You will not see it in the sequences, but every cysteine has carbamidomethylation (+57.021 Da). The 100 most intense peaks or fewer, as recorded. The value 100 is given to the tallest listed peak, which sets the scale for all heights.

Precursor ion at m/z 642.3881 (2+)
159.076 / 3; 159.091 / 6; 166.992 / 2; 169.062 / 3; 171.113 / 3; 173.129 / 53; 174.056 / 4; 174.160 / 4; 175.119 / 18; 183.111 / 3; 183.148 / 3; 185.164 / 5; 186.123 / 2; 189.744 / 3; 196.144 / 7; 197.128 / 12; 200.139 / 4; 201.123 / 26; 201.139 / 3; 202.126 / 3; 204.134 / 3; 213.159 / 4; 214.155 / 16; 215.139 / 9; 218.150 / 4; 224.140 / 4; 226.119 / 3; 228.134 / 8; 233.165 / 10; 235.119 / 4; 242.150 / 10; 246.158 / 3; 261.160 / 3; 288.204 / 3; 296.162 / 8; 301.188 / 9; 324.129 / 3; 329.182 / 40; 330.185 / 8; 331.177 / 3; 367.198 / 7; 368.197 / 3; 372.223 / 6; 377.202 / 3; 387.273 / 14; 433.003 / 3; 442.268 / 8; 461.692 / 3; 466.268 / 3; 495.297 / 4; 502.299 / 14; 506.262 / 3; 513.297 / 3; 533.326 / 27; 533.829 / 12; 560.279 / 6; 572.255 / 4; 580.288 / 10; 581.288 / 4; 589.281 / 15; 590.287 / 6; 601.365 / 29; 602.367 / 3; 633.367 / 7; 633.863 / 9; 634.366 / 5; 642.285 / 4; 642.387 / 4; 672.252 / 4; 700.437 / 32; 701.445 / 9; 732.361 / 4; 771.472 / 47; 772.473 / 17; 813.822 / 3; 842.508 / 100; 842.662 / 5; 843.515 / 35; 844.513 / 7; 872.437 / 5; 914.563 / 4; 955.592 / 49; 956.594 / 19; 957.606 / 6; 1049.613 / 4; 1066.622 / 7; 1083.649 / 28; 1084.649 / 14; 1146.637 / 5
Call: SLQLAAAVLAQAK (confidence 95%)
Monoisotopic mass: 1282.7609 Da; Share of listed intensity explained: 60%; Bonds covered: 6 of 12; Measured neutral mass: 1282.762 Da
Fragment ions: 842.508 = y9, 173.129 = a2, 955.592 = y10, 771.472 = y8, 329.182 = b3, 843.515 = y9+i, 700.437 = y7, 1083.649 = y11, 201.123 = b2, 956.594 = y10+i, 772.473 = y8+i, 214.155 = int. LQ-CO, 1084.649 = y11+i, 242.150 = int. LQ, 701.445 = y7+i, 301.188 = a3, 330.185 = b3+i, 442.268 = b4, 1066.622 = b11, 844.513 = y9+2i, 185.164 = int. VL-CO, 213.159 = int. VL, 200.139 = y2-H2O, 642.387 = precursor(2+), 218.150 = y2, 495.297 = b5-H2O, 513.297 = b5, 183.111 = b2-H2O, 202.126 = b2+i, 171.113 = int. AV

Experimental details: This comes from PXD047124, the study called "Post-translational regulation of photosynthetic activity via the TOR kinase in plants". The biological material was derived from Nicotiana benthamiana. The proteins underwent trypsin digestion. Precursors were fragmented using HCD; instrument: Q Exactive.